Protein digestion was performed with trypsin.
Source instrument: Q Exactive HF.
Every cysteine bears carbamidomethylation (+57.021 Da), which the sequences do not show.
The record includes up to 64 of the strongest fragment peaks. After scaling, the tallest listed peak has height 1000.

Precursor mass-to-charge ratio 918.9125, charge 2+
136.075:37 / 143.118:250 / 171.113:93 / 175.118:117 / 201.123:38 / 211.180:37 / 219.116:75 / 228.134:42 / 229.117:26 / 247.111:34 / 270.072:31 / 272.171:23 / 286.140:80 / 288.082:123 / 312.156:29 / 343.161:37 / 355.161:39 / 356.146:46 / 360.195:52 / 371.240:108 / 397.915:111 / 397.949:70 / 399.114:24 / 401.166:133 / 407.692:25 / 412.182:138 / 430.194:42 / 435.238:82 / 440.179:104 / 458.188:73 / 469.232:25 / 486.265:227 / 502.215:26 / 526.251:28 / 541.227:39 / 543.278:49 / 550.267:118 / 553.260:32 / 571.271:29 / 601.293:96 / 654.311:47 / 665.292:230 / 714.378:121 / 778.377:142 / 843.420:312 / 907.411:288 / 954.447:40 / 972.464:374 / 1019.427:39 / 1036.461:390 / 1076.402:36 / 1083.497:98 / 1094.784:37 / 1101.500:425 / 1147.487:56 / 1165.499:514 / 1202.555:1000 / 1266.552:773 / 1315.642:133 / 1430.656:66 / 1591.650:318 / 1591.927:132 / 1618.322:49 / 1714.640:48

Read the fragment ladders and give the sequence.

From precursor m/z 918.9125 and charge 2+, the neutral mass comes to 1835.810 Da.

y ladder from the C-terminus, baseline water + proton = 19.018:
y1 175.118: +156.100 = R
y3 435.238: +260.120 = a gap (could be L/I + M(+15.99), or P + Y, in either order)
y4 550.267: +115.029 = D
y5 665.292: +115.025 = D
y6 778.377: +113.085 = L/I
y7 907.411: +129.034 = E
y8 1036.461: +129.050 = E
y9 1165.499: +129.038 = E
y10 1266.552: +101.053 = T
How far from the last y ion to MH+? 570.27 = an open gap

b ladder as read from the N-terminus, with a proton (1.007) as the base:
b2 171.113: +170.106 = a gap (could be A + V, or G + L/I, in either order)
b3 228.134: +57.021 = G
b4 343.161: +115.027 = D
b5 458.188: +115.027 = D
b6 571.271: +113.083 = L/I

Result: <170.106>GDDLTEEELDD<260.120>R, incomplete where a mass is shown. Mass does not tell L from I, so L stands for either.

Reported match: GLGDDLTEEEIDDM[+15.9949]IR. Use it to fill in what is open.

GL accounts for the 170.106 gap (calc. 170.106).
M[+15.9949]I accounts for the 260.120 gap (calc. 260.119).
Whole peptide: calculated 1835.809 Da, measured 1835.810.

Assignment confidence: high
Identified fragments:
y1 175.118
y3 435.238
y4 550.267
y5 665.292
y6 778.377
y7 907.411
y8 1036.461
y9 1165.499
y10 1266.552
b2 171.113
b3 228.134
b4 343.161
b5 458.188
b6 571.271
y3-CH4SO 371.240
y4-CH4SO 486.265
y5-CH4SO 601.293
y6-CH4SO 714.378
y7-CH4SO 843.420
y8-CH4SO 972.464
y8-NH3 1019.427
y9-CH4SO 1101.500
y9-H2O 1147.487
y10-CH4SO 1202.555
y11-CH4SO 1315.642
y12-CH4SO 1430.656
b5-H2O 440.179
b6-H2O 553.260
b7-H2O 654.311
a2 143.118
a5 430.194
a6 543.278
internal DL-CO 201.123
internal DL 229.117
internal LGD 286.140
internal GDD 288.082
internal LGDD 401.166